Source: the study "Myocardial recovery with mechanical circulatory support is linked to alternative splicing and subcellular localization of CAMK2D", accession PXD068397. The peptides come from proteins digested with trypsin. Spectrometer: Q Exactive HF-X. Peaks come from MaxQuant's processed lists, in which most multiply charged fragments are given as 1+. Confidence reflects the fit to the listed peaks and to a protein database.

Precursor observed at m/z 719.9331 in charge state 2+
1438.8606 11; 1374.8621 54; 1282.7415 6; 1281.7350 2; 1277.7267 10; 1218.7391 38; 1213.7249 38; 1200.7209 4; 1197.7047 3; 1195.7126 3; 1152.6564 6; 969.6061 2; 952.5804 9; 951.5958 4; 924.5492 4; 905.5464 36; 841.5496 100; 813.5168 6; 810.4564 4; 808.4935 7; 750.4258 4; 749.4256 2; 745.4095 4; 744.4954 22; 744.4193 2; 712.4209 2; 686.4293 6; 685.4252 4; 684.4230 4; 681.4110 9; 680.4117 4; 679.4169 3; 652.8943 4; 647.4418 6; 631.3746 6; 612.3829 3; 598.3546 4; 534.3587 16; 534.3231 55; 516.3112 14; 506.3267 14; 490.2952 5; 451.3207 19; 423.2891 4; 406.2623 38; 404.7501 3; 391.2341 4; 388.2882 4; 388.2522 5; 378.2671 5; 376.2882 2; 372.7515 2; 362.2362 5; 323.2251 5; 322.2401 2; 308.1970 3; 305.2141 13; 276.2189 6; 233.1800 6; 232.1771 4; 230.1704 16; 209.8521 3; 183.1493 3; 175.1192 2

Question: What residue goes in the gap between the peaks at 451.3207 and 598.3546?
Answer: Delta = 147.0339; match: methionine (M) with oxidation (residue mass 147.0354).

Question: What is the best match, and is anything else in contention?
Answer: (+304.21)-TQPPLM(+15.99)K(+304.21) (0.98)

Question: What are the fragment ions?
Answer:
305.2141: whole tag
308.1970: int. PPL
372.7515: y4-CH4SO++
378.2671: a1
404.7501: y4++
406.2623: b1
451.3207: y1
506.3267: a2
516.3112: b2-H2O
534.3231: b2
534.3587: y2-CH4SO
598.3546: y2
631.3746: b3
647.4418: y3-CH4SO
744.4954: y4-CH4SO
808.4935: y4
841.5496: y5-CH4SO
905.5464: y5
924.5492: b6-CH4SO
969.6061: y6-CH4SO
1438.8606: p